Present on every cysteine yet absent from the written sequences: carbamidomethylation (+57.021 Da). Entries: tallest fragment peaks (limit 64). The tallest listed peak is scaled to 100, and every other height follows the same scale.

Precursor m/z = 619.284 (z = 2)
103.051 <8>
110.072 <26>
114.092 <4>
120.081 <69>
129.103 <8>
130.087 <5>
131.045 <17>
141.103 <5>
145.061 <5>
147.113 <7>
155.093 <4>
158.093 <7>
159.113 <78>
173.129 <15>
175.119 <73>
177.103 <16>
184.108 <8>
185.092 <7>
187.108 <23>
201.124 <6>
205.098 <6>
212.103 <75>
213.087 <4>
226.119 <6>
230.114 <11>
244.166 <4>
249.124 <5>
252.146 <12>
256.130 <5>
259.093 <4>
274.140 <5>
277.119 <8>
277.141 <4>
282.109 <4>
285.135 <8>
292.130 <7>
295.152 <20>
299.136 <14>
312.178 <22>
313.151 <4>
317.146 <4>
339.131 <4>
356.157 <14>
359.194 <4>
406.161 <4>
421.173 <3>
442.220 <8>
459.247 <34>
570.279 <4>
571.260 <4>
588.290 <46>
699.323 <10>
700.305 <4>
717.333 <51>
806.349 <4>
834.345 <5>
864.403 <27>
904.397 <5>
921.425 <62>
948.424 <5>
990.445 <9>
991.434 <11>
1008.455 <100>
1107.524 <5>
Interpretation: [+43.0058]-SVSGFEEFHR
How sure: high
Alternative assignments: n/a
Mods: carbamylation on the N-terminus | Backbone bonds with an ion: 9 of 9 | Species: Homo sapiens | Stretches of unproven order: none
Peak identities: 175.119 y1, 312.178 y2, 459.247 y3, 588.290 y4, 717.333 y5, 864.403 y6, 921.425 y7, 1008.455 y8, 1107.524 y9, 131.045 b1, 230.114 b2, 317.146 b3, 158.093 y1-NH3, 295.152 y2-NH3, 442.220 y3-NH3, 570.279 y4-H2O, 571.260 y4-NH3, 699.323 y5-H2O, 700.305 y5-NH3, 904.397 y7-NH3, 990.445 y8-H2O, 991.434 y8-NH3, 212.103 b2-H2O, 299.136 b3-H2O, 356.157 b4-H2O, 103.051 a1, 145.061 internal-SG, 159.113 internal-VS-CO, 177.103 internal-GF-CO, 187.108 internal-VS, 205.098 internal-GF, 249.124 internal-FE-CO, 259.093 internal-EE, 277.119 internal-FE, 285.135 internal-FH, 292.130 internal-SGF, 406.161 internal-FEE, 421.173 internal-SGFE, 110.072 H immonium, 120.081 F immonium

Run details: The sample originates from Homo sapiens. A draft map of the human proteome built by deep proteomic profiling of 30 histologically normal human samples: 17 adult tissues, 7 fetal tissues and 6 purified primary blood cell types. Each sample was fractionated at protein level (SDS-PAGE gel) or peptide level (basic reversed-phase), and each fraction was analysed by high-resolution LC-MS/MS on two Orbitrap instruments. Experimental condition: clinical group: histologically normal; time: adult; material: monocytes; extract: basic reversed-phase peptide fractionation; method: basic reversed-phase fractionation, LTQ Orbitrap Velos; fraction: 17. Acquired with HCD fragmentation.